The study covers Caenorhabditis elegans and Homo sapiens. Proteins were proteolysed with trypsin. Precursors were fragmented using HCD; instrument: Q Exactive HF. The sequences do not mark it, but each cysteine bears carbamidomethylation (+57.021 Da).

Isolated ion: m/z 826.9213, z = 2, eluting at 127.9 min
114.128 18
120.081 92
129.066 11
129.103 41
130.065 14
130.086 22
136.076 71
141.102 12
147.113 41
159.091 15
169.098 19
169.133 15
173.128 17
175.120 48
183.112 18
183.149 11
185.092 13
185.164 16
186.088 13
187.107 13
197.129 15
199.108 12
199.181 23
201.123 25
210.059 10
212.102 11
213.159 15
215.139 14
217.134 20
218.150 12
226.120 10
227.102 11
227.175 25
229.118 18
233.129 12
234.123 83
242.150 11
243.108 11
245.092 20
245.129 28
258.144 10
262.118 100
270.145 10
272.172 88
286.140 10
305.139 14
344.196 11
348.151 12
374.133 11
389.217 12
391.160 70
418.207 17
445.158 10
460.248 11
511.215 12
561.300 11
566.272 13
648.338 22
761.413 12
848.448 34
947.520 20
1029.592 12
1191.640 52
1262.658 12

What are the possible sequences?
#1 NFEAPFVSLSTANQK [confident, 99%]

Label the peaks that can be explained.
120.081 (immonium F), 129.103 (y1-H2O+), 130.086 (y1-NH3+), 141.102 (internal AP-CO), 147.113 (y1+), 169.098 (internal AP), 173.128 (internal SL-CO), 183.112 (internal SL-H2O), 186.088 (internal AN), 187.107 (internal VS), 201.123 (internal SL), 217.134 (internal PF-CO), 234.123 (a2+), 243.108 (internal NQ), 245.092 (b2-NH3+), 245.129 (internal PF), 258.144 (y2-NH3+), 262.118 (b2+), 344.196 (internal PFV), 374.133 (b3-NH3+), 389.217 (y3+), 391.160 (b3+), 460.248 (y4+), 561.300 (y5+), 648.338 (y6+), 761.413 (y7+), 848.448 (y8+), 947.520 (y9+), 1191.640 (y11+), 1262.658 (y12+)

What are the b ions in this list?
b2 and b3.